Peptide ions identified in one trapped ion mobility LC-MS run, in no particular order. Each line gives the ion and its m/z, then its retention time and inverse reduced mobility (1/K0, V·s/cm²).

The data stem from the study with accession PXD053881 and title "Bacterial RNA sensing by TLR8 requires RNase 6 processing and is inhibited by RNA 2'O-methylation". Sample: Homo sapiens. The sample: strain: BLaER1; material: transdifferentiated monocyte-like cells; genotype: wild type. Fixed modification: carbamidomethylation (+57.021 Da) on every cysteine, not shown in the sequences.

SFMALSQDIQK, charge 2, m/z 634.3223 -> 1/K0 0.932, RT 53.5 min
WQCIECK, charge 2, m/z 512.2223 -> 1/K0 0.837, RT 18.0 min
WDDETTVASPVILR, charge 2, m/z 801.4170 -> 1/K0 1.022, RT 66.6 min
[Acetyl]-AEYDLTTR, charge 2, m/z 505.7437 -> 1/K0 0.832, RT 40.4 min
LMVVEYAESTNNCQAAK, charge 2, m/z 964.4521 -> 1/K0 1.112, RT 47.8 min
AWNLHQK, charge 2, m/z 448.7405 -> 1/K0 0.788, RT 9.2 min
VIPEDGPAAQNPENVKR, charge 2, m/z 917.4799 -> 1/K0 1.096, RT 21.4 min
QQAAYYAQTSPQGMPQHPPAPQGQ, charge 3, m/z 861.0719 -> 1/K0 0.944, RT 43.1 min
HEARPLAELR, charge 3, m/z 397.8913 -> 1/K0 0.786, RT 10.9 min
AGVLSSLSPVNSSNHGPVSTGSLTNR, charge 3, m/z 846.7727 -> 1/K0 0.964, RT 58.7 min
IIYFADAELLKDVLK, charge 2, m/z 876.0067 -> 1/K0 1.200, RT 87.0 min
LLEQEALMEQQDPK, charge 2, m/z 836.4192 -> 1/K0 1.058, RT 46.9 min
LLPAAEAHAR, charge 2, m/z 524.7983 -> 1/K0 0.892, RT 11.0 min
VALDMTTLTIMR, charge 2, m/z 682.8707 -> 1/K0 0.974, RT 77.5 min
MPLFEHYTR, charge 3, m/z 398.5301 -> 1/K0 0.724, RT 36.8 min
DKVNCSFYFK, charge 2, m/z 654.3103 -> 1/K0 0.942, RT 35.1 min
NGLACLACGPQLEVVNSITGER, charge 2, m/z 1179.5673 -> 1/K0 1.245, RT 82.5 min
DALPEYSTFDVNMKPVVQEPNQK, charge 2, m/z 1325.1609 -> 1/K0 1.337, RT 70.4 min
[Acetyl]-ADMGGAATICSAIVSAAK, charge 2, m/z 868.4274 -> 1/K0 1.084, RT 76.9 min
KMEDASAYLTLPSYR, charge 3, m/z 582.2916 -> 1/K0 0.815, RT 62.3 min
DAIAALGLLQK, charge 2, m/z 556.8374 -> 1/K0 0.916, RT 75.0 min
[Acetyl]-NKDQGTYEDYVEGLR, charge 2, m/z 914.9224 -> 1/K0 1.076, RT 54.5 min
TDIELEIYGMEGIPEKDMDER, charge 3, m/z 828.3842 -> 1/K0 0.929, RT 77.6 min
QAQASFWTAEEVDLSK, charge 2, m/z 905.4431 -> 1/K0 1.103, RT 69.7 min
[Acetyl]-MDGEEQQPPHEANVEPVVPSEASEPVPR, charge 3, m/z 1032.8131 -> 1/K0 1.034, RT 62.5 min
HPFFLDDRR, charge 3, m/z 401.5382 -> 1/K0 0.716, RT 24.3 min
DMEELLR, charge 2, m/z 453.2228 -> 1/K0 0.789, RT 50.0 min
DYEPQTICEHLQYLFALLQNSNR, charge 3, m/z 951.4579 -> 1/K0 1.003, RT 95.1 min
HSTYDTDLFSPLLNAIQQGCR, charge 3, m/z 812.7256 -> 1/K0 0.930, RT 86.9 min
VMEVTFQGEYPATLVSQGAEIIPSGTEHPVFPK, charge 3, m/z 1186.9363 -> 1/K0 1.101, RT 85.6 min
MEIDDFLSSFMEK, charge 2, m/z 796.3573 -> 1/K0 1.027, RT 91.2 min
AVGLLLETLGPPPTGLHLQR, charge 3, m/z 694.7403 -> 1/K0 0.880, RT 82.0 min
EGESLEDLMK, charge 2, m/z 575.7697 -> 1/K0 0.888, RT 56.4 min
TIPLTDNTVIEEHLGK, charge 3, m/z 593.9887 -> 1/K0 0.859, RT 60.1 min
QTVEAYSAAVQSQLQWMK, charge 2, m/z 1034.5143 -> 1/K0 1.176, RT 77.5 min
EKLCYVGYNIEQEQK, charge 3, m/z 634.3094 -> 1/K0 0.851, RT 40.6 min
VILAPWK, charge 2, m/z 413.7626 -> 1/K0 0.741, RT 50.8 min
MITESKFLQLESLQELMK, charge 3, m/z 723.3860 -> 1/K0 0.965, RT 89.4 min
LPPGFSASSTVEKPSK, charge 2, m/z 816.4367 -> 1/K0 1.087, RT 30.1 min
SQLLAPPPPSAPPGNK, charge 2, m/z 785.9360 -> 1/K0 1.025, RT 39.3 min
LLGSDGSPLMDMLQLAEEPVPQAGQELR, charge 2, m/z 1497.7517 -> 1/K0 1.442, RT 94.6 min
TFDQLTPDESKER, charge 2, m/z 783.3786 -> 1/K0 1.019, RT 24.3 min
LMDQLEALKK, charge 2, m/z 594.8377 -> 1/K0 0.930, RT 39.3 min
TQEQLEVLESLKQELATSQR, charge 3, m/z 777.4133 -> 1/K0 0.924, RT 79.7 min
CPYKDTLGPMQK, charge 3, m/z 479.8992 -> 1/K0 0.800, RT 20.5 min
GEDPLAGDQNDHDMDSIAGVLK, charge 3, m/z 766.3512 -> 1/K0 0.909, RT 68.6 min
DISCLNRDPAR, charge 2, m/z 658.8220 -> 1/K0 0.937, RT 17.7 min
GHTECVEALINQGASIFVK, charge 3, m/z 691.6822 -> 1/K0 0.861, RT 81.4 min